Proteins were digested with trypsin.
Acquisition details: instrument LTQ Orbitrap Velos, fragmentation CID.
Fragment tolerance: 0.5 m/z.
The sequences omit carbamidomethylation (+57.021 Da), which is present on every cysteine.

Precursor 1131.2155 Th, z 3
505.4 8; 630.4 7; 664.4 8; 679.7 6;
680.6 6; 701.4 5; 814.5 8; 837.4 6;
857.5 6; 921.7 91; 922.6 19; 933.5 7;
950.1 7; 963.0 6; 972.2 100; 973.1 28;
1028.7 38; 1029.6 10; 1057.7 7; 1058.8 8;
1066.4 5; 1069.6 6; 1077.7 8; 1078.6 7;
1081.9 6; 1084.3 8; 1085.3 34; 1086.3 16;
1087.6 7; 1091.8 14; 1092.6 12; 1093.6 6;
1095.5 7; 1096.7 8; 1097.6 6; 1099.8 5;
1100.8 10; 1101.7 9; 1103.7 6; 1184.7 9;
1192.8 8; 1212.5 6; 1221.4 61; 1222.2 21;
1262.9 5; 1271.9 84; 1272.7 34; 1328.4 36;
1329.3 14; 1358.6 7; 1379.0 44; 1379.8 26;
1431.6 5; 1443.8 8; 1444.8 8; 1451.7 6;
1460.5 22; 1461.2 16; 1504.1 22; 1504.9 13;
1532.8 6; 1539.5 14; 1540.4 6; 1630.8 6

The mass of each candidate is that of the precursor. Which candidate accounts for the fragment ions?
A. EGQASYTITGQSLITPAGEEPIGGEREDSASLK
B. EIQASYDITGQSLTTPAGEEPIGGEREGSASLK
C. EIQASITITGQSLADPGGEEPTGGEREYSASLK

EGQASYTITGQSLITPAGEEPIGGEREDSASLK (A).

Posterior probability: 99%
Peak annotations:
ion	m/z
y_5	505.4
y_16(2+)	837.4
y_18(2+)	921.7
b_9-H2O	933.5
y_19-H2O(2+)	963.0
y_19(2+)	972.2
y_20(2+)	1028.7
y_21(2+)	1085.3
y_10	1091.8
y_10 isotope	1092.6
y_23(2+)	1192.8
y_24(2+)	1221.4
y_25(2+)	1271.9
y_26(2+)	1328.4
y_13	1358.6
y_27(2+)	1379.0
b_14-H2O	1431.6
y_28(2+)	1460.5
y_29(2+)	1504.1
b_15-H2O	1532.8
y_30(2+)	1539.5
b_16-NH3	1630.8